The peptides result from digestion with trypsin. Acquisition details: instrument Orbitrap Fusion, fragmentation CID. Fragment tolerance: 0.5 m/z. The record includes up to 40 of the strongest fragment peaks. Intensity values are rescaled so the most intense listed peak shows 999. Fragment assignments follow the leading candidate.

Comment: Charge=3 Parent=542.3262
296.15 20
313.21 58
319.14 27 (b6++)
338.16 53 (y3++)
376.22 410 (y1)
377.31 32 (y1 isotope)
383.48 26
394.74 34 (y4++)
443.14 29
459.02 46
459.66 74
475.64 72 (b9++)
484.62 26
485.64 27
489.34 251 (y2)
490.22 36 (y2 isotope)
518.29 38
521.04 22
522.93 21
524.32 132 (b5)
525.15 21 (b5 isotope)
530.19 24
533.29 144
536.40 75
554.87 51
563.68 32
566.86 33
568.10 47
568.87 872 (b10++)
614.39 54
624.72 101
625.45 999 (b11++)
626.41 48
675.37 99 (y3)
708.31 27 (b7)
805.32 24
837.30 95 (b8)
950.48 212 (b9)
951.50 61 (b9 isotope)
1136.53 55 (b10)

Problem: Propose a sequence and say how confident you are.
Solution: IPANQLAELWLK(+229.16) (99%)

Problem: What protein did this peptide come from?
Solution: Myoferlin (MYOF, Q9NZM1), residues 682 to 693.